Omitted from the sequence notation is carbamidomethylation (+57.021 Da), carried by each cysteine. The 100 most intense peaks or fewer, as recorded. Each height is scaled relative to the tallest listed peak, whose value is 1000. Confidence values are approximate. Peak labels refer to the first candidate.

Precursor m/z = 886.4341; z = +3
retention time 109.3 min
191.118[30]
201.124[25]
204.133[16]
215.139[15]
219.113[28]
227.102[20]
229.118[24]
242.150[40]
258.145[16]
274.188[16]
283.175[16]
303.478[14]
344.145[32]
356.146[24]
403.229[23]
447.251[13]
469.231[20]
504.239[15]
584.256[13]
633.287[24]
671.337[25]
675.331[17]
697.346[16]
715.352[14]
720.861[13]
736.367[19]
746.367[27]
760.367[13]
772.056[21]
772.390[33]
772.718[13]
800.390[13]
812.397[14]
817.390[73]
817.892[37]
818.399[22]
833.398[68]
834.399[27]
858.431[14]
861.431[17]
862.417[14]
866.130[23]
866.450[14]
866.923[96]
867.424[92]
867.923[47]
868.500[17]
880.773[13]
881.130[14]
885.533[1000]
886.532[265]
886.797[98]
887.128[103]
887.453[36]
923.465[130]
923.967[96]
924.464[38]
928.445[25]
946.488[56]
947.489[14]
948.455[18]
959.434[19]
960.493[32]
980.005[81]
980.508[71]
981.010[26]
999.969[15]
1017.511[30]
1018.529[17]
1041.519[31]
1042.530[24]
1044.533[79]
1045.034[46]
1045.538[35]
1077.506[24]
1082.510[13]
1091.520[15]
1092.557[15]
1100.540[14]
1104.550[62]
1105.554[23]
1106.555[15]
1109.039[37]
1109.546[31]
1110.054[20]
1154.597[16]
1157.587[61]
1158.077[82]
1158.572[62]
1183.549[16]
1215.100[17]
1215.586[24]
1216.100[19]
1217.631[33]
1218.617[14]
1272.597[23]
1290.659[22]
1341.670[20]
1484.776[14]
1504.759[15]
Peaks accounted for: 923.465 = y16^2+, 866.923 = y15^2+, 923.967 = y16^2+ M+1, 867.424 = y15^2+ M+1, 980.005 = y17^2+, 1044.533 = y18^2+, 817.390 = y14^2+, 980.508 = y17^2+ M+1, 1157.587 = y20^2+, 867.923 = y15^2+ M+2, 1045.034 = y18^2+ M+1, 924.464 = y16^2+ M+2, 1109.039 = y19^2+, 817.892 = y14^2+ M+1, 1045.538 = y18^2+ M+2, 772.390 = y20^3+ M+1, 344.145 = b3, 1109.546 = y19^2+ M+1, 981.010 = y17^2+ M+2, 201.124 = a2, 1215.586 = y10-H2O, 229.118 = b2, 1077.506 = y9, 356.146 = int(PEE), 1272.597 = y22^2+, 403.229 = y3, 818.399 = y14^2+ M+2, 772.056 = y20^3+, 1110.054 = y19^2+ M+2, 469.231 = int(PEEL), 948.455 = b17^2+, 1215.100 = y21^2+, 274.188 = y2, 1183.549 = b21-H2O^2+, 1100.540 = y19-NH3^2+, 772.718 = y20^3+ M+2, 760.367 = y13^2+
Best match: LDDPEELIVNTQGRPMSPFDEVR
Conf.: 99%
PTMs: none; Molecular formula: C114H181N31O40S; Monoisotopic mass: 2656.2803 Da; Precursor error: +0.1 ppm; Share of listed intensity explained: 35%; Backbone bonds with an ion: 14 of 22; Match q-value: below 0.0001; From protein: 2,3-dihydroxybenzoate-AMP ligase (BATR1942_13810, A0ABN3ZDB6); Protein positions: 342-364; Protein's organism: Bacillus atrophaeus

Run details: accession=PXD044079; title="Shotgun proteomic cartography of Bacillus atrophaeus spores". Material from Bacillus atrophaeus ATCC 9372 was analysed. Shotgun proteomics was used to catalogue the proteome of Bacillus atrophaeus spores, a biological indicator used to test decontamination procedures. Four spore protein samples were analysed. Conditions of this sample: strain: ATCC 9372; material: spores; extract: SDS-PAGE single band, trypsin digest. The digestion used trypsin. Acquisition was done on Q Exactive HF.